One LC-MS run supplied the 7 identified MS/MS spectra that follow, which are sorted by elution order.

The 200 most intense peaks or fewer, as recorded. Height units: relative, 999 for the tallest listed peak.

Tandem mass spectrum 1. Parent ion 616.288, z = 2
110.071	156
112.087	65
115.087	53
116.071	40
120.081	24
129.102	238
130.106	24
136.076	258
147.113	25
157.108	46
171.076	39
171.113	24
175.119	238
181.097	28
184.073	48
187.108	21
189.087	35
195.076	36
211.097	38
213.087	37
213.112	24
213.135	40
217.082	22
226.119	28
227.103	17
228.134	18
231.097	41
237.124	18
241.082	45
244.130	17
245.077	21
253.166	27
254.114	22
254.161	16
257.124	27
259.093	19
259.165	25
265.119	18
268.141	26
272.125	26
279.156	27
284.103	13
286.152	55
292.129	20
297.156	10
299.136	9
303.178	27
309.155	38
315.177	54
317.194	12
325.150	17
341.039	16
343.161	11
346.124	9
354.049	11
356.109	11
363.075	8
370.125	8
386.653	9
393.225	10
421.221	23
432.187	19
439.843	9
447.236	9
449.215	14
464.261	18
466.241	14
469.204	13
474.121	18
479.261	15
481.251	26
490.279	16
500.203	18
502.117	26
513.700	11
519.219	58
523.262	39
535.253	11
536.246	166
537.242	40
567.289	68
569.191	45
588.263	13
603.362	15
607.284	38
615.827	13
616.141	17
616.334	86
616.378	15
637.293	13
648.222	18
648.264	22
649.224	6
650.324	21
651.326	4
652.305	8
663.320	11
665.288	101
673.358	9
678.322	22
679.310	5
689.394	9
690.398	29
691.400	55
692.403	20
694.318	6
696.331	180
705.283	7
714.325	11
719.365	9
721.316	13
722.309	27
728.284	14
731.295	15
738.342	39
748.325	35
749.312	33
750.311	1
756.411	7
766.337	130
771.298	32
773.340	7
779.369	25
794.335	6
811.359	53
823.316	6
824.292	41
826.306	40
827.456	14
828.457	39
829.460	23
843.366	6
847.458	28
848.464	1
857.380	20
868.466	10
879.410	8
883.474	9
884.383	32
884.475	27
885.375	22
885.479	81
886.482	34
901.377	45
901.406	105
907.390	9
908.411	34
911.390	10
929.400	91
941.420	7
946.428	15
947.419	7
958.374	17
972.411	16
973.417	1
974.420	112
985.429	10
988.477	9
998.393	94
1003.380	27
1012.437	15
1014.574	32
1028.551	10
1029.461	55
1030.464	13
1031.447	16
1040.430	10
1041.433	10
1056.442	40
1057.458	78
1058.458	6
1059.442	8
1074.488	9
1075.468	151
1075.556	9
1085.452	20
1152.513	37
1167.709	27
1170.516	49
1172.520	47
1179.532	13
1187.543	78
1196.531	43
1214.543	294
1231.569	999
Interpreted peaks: y1 +R (175.12) | y2 +Q (303.18) | y3 +Y (466.24) | y4 +T (567.29) | y5 +E (696.33) | y6 +D (811.36) | y7 +Y (974.42) | y8 +T (1075.47) | b3 +RTY (421.22) | b4 +D (536.25) | b5 +E (665.29) | b6 +T (766.34) | b7 +Y (929.40) | b8 +Q (1057.46) | y1-H2O (157.11) | y2-NH3 (286.15) | y3-NH3 (449.22) | y5-H2O (678.32) | y5-NH3 (679.31) | y6-NH3 (794.34) | b4-NH3 (519.22) | b5-NH3 (648.26) | b6-H2O (748.33) | b6-NH3 (749.31) | b7-H2O (911.39) | b8-NH3 (1040.43) | a3 (393.23) | a5 (637.29) | a6 (738.34) | a7 (901.41) | a8 (1029.46) | precursor-H2O++ (607.28) | precursor (1231.57) | internal DET (346.12) | R-NH3 immonium (112.09) | Y immonium (136.08) | b6-NH3 isotope (750.31) | a8 isotope (1030.46) | b8-NH3 isotope (1041.43) | b8 isotope (1058.46)
Sequence: RTYDETYQR (prob. 99%)
Molecular formula: C52H78N16O19 | Monoisotopic mass: 1230.5629 Da | Order not fixed by the main ion series: none

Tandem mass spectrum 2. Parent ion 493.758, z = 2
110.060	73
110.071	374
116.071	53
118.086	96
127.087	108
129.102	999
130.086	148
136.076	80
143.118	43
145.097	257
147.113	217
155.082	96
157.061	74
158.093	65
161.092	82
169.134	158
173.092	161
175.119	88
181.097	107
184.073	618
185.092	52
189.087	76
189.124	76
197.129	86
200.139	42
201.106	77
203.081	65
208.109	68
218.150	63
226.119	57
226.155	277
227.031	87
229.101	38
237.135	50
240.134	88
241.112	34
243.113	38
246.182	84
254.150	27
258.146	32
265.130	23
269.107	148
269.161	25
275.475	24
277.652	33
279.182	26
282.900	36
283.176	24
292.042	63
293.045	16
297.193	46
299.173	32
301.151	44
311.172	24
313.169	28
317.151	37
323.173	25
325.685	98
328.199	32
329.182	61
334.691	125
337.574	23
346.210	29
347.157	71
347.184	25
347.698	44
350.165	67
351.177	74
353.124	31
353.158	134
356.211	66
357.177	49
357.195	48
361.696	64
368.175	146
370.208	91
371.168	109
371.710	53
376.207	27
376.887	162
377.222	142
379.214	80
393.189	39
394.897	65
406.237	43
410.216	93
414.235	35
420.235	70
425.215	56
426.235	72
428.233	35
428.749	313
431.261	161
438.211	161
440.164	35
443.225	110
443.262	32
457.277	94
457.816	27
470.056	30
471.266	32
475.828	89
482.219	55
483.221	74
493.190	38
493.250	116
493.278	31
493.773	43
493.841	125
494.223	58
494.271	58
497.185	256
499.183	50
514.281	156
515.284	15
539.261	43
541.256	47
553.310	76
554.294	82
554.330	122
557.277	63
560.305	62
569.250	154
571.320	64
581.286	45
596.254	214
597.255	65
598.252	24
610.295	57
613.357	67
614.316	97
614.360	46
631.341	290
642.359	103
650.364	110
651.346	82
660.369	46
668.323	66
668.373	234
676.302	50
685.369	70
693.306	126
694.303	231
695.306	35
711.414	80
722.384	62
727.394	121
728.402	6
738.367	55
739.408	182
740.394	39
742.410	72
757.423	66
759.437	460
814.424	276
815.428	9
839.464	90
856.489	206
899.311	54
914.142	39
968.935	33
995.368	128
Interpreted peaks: y1 +K (147.11) | y2 +V (246.18) | y3 +M (377.22) | y4 +H (514.28) | y6 +NV (727.39) | y7 +S (814.42) | b2 +AT (173.09) | b6 (610.30) | b7++ +M (371.17) | y1-H2O (129.10) | y1-NH3 (130.09) | b2-H2O (155.08) | a2 (145.10) | H immonium (110.07) | y4 isotope (515.28) | y6 isotope (728.40) | y7 isotope (815.43)
Sequence: ATSNVHMVK (prob. 99%)
Molecular formula: C41H71N13O13S | Monoisotopic mass: 985.5015 Da | Order not fixed by the main ion series: A1-T2, N4-V5
Further peaks fit a co-eluting peptide: MPKAEKNAV, charge 2, m/z 494.27; its peaks: y1 (118.09) | y2 (189.12) | b2 (229.10) | b3 (357.20) | b4 (428.23) | y4 (431.26) | b5 (557.28) | y5 (560.31) | y6 (631.34) | b6 (685.37) | y7 (759.44) | y8 (856.49)

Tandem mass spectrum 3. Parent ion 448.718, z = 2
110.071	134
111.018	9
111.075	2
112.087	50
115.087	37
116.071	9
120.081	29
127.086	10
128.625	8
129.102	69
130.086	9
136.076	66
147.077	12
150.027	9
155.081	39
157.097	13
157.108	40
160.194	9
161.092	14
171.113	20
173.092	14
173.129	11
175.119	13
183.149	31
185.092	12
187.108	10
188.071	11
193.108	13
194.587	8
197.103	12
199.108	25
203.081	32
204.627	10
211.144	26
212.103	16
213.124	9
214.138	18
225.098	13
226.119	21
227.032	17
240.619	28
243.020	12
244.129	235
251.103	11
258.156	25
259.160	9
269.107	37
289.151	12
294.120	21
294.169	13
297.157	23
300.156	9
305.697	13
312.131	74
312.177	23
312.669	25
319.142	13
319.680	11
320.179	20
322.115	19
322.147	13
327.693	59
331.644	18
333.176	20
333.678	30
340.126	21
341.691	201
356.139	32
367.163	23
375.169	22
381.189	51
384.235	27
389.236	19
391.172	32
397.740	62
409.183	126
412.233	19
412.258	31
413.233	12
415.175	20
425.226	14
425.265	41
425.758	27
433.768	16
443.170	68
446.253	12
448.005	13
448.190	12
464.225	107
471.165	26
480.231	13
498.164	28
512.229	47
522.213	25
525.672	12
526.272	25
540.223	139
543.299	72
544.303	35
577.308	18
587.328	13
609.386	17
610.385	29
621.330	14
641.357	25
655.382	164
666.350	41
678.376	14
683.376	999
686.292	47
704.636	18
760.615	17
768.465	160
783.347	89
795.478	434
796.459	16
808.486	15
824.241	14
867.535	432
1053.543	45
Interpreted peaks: y2 +GA (147.08) | y3 +P (244.13) | y4 +M (375.17) | y5 +H (512.23) | y7 +SS (686.29) | y8 +P (783.35) | b2 +LP (211.14) | y3-H2O (226.12) | a2 (183.15) | H immonium (110.07) | H immonium isotope (111.08)
Sequence: LPSSHMPGA (prob. 90%)
Molecular formula: C38H61N11O12S | Monoisotopic mass: 895.4222 Da | Order not fixed by the main ion series: G8-A9

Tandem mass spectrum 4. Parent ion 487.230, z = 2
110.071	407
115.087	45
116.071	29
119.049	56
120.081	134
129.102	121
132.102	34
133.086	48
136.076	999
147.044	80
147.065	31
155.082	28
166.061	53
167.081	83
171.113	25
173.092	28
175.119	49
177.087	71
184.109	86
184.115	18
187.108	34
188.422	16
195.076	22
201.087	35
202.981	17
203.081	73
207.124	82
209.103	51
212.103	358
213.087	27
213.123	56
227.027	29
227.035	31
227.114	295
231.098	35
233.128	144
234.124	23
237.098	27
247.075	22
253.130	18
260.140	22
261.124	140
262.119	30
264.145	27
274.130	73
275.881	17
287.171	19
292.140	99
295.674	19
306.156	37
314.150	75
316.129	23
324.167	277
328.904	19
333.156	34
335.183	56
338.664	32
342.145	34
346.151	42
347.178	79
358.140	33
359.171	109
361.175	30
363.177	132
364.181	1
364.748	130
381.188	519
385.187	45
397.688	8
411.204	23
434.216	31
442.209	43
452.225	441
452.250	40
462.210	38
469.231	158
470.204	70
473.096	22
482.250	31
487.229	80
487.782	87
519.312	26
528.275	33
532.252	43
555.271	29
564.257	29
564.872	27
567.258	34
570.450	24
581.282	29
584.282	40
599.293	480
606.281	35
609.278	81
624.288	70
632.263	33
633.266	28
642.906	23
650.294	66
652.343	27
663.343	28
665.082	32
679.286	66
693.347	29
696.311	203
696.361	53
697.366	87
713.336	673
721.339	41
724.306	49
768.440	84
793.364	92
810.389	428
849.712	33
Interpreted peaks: y2 +HA (227.11) | y3 +P (324.17) | y4 +G (381.19) | y5 +A (452.23) | y6 +F (599.29) | y7 +N (713.34) | y8 +P (810.39) | b2 +YP (261.12) | b6 (650.29) | y2-H2O (209.10) | y3-H2O (306.16) | y4-H2O (363.18) | y7-NH3 (696.31) | y8-NH3 (793.36) | b3-NH3 (358.14) | a2 (233.13) | precursor++ (487.23) | internal GP (155.08) | internal PN-CO (184.11) | internal PN (212.10) | internal NF-CO (234.12) | internal NF (262.12) | internal GPH (292.14) | internal NFA (333.16) | internal PNF (359.17) | internal PNFAGP (584.28) | H immonium (110.07) | F immonium (120.08) | Y immonium (136.08) | y4-H2O isotope (364.18)
Sequence: YPNFAGPHA (prob. 99%)
Molecular formula: C46H60N12O12 | Monoisotopic mass: 972.4454 Da | Order not fixed by the main ion series: H8-A9

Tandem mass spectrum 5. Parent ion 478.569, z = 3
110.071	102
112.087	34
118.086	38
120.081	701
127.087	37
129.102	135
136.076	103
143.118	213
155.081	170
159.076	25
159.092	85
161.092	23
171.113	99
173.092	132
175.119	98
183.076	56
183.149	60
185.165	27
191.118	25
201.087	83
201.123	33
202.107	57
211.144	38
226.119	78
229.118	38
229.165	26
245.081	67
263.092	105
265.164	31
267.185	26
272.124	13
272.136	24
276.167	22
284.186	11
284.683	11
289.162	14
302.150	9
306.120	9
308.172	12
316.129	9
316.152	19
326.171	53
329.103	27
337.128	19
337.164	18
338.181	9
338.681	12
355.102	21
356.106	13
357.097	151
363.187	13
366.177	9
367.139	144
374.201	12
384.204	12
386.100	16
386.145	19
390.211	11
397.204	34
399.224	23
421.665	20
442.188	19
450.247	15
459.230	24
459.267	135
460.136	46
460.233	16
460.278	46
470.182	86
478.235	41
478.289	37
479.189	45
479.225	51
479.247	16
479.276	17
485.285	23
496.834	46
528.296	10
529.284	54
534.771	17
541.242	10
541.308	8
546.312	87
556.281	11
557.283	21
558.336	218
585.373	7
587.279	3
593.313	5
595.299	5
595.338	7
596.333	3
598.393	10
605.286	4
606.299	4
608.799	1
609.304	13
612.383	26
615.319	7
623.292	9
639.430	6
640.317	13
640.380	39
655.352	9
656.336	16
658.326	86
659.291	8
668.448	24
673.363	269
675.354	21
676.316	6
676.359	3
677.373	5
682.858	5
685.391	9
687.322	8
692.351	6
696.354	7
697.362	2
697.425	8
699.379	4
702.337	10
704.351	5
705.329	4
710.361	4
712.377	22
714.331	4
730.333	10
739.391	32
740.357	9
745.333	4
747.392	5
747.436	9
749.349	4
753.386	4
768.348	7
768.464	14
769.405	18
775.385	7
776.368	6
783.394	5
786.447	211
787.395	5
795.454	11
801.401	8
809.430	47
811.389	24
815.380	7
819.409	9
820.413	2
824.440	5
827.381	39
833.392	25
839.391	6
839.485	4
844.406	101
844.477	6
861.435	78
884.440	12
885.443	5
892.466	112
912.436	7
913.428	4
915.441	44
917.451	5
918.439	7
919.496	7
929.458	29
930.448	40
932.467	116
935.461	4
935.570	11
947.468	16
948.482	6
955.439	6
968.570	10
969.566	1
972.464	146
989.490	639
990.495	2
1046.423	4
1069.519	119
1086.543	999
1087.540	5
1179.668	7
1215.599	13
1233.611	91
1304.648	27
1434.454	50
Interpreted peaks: y1 +R (175.12) | y2 +T (276.17) | y4 +NR (546.31) | y5 +E (675.35) | y5++ (338.18) | y6 +W (861.44) | y7 +A (932.47) | y8 +G (989.49) | y9 +P (1086.54) | y10 +F (1233.61) | y11 +A (1304.65) | b2 +EA (201.09) | y4-H2O (528.30) | y4-NH3 (529.28) | y5-NH3 (658.33) | y6-NH3 (844.41) | y7-NH3 (915.44) | y8-NH3 (972.46) | y9-NH3 (1069.52) | y9-H2O++ (534.77) | y10-H2O (1215.60) | y10-NH3++ (608.80) | b2-H2O (183.08) | a2 (173.09) | internal PG-CO (127.09) | internal PG (155.08) | internal PGA (226.12) | internal FPG (302.15) | internal WE (316.13) | internal PGAWE (541.24) | R-NH3 immonium (112.09) | F immonium (120.08) | W immonium (159.09) | y5 isotope (676.36) | y8 isotope (990.50) | y9 isotope (1087.54)
Sequence: EAFPGAWENRTR (prob. 99%)
Molecular formula: C63H92N20O19 | Monoisotopic mass: 1432.6848 Da | Order not fixed by the main ion series: N9-R10

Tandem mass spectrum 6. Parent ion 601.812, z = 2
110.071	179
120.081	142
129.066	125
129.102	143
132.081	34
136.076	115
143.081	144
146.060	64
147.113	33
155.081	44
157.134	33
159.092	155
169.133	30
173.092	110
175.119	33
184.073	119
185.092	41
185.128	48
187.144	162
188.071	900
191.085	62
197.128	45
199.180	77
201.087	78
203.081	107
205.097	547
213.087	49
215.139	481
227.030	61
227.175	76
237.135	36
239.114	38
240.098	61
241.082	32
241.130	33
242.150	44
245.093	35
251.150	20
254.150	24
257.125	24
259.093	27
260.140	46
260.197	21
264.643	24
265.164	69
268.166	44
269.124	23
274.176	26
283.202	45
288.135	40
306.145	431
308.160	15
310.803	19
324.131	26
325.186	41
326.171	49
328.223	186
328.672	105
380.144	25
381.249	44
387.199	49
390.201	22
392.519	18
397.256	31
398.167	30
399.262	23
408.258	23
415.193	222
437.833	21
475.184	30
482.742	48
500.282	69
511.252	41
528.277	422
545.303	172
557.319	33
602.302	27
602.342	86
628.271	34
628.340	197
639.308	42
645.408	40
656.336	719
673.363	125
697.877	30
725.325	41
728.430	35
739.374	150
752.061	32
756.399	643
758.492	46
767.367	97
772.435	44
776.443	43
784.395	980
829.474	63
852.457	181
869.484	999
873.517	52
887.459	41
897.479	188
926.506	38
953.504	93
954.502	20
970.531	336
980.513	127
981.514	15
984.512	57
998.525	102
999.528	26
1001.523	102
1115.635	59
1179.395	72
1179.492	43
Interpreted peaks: y1 +W (205.10) | y2 +T (306.15) | b3 +REE (415.19) | b4 +L (528.28) | b4++ (264.64) | b5 +Q (656.34) | b5++ (328.67) | b6 +Q (784.40) | b7 +I (897.48) | b8 +T (998.53) | y2-H2O (288.14) | b2-NH3 (269.12) | b3-NH3 (398.17) | b4-NH3 (511.25) | b5-NH3 (639.31) | b6-NH3 (767.37) | b8-H2O (980.51) | a3 (387.20) | a4 (500.28) | a5 (628.34) | a6 (756.40) | a7 (869.48) | a8 (970.53) | W immonium (159.09) | b8-H2O isotope (981.51) | b8 isotope (999.53)
Sequence: REELQQITW (prob. 99%)
Molecular formula: C53H83N15O17 | Monoisotopic mass: 1201.6091 Da | Order not fixed by the main ion series: R1-E3

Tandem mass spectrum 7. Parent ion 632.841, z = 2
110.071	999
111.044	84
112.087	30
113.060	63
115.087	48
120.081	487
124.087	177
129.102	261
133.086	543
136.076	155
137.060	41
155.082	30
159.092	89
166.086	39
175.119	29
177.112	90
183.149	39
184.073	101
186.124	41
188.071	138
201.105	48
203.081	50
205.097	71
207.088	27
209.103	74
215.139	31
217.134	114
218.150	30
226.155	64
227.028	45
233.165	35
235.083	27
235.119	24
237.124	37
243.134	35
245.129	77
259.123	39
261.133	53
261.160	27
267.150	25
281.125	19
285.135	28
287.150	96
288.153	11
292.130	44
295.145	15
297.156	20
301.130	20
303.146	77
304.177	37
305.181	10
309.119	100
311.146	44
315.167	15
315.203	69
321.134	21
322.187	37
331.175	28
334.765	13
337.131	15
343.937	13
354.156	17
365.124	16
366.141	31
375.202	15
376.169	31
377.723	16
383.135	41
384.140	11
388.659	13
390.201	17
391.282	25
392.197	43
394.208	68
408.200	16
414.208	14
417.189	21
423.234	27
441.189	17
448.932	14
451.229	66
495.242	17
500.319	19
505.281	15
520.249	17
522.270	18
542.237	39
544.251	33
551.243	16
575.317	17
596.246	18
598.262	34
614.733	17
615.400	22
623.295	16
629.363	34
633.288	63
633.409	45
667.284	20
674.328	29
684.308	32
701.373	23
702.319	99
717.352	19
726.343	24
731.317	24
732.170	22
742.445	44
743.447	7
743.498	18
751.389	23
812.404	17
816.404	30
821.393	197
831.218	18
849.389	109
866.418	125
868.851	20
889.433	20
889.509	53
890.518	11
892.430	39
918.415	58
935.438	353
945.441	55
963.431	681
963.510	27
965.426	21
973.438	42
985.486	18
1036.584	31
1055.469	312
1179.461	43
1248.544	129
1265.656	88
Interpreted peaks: y2 +KA (218.15) | y3 +P (315.20) | y5 +GK (500.32) | y6 +E (629.36) | y7 +L (742.45) | y8 +F (889.51) | y9 +F (1036.58) | b3 +MPF (376.17) | a2 (201.11) | F immonium (120.08) | y7 isotope (743.45) | y8 isotope (890.52)
Sequence: MPFFLEGKPKA (prob. 90%)
Molecular formula: C61H93N13O14S | Monoisotopic mass: 1263.6686 Da | Order not fixed by the main ion series: M1-P2, G7-K8, K10-A11

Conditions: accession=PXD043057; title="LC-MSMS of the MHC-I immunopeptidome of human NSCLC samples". The analysed material came from Homo sapiens. Sample conditions: material: lung tumor tissue; clinical group: non-small cell lung carcinoma; extract: MHC class I immunoprecipitation (W6/32), eluted peptides. No digest: the peptides were measured without adding a protease. Instrument | orbitrap.